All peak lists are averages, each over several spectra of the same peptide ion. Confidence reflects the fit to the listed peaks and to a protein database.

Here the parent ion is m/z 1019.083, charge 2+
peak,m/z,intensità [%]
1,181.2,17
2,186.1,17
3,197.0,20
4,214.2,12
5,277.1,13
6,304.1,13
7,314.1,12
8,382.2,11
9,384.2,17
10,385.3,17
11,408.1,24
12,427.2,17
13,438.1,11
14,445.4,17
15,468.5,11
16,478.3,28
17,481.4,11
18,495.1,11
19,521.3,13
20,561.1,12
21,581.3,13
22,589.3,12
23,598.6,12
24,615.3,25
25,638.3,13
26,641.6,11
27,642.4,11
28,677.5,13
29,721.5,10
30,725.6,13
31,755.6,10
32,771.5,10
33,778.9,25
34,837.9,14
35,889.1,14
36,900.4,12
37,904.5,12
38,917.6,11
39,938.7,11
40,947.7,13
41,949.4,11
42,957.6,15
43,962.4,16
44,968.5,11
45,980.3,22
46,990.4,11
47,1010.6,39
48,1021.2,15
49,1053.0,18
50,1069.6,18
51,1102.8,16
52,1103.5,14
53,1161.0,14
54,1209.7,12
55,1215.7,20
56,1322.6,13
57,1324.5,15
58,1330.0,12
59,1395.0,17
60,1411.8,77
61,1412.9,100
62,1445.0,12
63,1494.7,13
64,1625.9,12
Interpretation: QLGLTLPVIGVTANALAEEK, probability 0.90
Calculated monoisotopic mass: 2036.1518 Da; Backbone bonds with an ion: 5 of 19
Fragment ions: a2 (214.2), a4 (384.2), y5 (589.3), b9-18 (917.6), precursor-18(2+) (1010.6), y11 (1102.8), y12 (1215.7), y14 (1411.8), y16 (1625.9)

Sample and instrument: The sample derives from Escherichia coli. The data were collected using HCD fragmentation. Fragment tolerance: 0.5 m/z.